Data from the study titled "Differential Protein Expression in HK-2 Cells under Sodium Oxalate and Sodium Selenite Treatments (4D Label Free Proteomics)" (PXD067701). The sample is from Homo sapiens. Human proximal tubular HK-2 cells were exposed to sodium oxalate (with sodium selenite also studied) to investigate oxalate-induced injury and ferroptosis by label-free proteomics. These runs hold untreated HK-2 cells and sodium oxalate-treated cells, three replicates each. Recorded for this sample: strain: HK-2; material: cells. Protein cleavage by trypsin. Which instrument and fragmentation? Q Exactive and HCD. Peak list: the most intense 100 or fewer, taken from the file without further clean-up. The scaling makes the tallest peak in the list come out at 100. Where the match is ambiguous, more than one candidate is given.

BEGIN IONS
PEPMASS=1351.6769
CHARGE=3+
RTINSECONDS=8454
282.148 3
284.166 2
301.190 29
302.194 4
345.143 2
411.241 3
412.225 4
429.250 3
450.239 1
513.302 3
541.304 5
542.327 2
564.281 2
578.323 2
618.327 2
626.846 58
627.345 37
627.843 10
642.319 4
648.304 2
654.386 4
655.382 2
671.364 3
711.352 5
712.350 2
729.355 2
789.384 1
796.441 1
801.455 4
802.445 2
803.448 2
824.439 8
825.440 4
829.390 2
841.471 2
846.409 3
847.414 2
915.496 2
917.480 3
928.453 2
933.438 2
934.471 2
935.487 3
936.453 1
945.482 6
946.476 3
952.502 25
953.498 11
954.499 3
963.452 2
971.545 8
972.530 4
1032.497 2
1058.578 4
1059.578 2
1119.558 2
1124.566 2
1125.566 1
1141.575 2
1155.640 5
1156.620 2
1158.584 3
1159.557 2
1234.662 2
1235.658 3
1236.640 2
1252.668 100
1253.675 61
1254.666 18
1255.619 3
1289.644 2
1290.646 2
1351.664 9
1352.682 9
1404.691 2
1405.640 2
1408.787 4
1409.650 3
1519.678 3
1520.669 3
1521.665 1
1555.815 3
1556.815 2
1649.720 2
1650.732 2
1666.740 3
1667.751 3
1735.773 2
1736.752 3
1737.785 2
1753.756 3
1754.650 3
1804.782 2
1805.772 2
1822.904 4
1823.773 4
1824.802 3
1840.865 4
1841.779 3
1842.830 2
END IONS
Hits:
1) SPVSGILFNNEM(+15.99)DDFSSPSITNEFGVPPSPANFIQPGK [moderate, 65%]
2) SPVSGILFNNEMDDFSSP(+15.99)SITNEFGVPPSPANFIQPGK [very low, 25%]
These differ only in where the modification sits.
Source protein: Glutathione hydrolase 1 proenzyme (GGT1, P19440)
Taxon: Homo sapiens
Observed mass: 4052.009 Da
Peak annotations for the leading candidate: y12 at 1252.668; y12 M+1 at 1253.675; y12(2+) at 626.846; y12(2+) M+1 at 627.345; y3 at 301.190; y12(2+) M+2 at 627.843; parent(3+) at 1351.664; y9 at 971.545; b6 at 541.304; y11 at 1155.640; y14 at 1408.787; b7 at 654.386; y4-NH3 at 412.225; y10 at 1058.578; b8 at 801.455; y3 M+1 at 302.194; y4 at 429.250; y12-NH3 at 1235.658; int(PPS) at 282.148; b11 at 1158.584; y4-H2O at 411.241; y15 at 1555.815; int(PPSPAN) at 564.281; y11(2+) at 578.323; y12-H2O at 1234.662; b9 at 915.496; y15 M+1 at 1556.815; y10 M+1 at 1059.578; y5 at 542.327; int(TNE) at 345.143; y12-NH3(2+) at 618.327; y7 at 803.448; b11-NH3 at 1141.575; b3 at 284.166; int(PPSPA) at 450.239